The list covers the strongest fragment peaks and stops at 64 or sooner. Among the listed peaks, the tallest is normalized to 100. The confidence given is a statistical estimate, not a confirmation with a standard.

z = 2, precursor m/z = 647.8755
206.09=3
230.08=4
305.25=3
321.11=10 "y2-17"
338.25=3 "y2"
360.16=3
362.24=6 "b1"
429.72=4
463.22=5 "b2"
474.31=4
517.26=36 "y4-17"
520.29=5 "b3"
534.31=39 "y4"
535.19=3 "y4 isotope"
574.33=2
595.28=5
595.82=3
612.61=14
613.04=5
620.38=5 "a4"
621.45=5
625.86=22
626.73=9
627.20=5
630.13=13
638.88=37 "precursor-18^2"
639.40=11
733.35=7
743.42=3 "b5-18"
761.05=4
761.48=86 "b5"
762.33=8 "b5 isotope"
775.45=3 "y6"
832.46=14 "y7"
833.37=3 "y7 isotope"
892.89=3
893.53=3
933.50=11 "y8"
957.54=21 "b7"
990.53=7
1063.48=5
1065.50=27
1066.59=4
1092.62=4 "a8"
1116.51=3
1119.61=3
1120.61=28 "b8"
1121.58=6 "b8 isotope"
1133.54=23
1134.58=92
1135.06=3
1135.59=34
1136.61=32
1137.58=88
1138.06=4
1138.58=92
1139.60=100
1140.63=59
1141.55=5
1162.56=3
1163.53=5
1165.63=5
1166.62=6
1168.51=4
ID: (+304.21)-GTGQIPVYR
Confidence in the match: near certain, 99%
Modified residues: a TMTpro tag on the N-terminus
Molecular formula: C52[13C]7H96N14[15N]2O16
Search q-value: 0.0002
Residues whose order the peaks leave open: Q4-I5, P6-V7

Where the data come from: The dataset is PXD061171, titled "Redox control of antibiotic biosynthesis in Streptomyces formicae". The biological source of the sample is Streptomyces formicae. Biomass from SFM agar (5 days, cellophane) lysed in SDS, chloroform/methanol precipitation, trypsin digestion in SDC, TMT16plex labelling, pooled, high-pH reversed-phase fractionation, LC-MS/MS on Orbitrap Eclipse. Experimental condition: material: whole-cell biomass; medium: SFM agar; time: 5 days growth. The peptides come from proteins digested with trypsin. Acquisition details: instrument Orbitrap Eclipse, fragmentation CID. Fragments were measured at unit resolution, so match them within 0.5 m/z.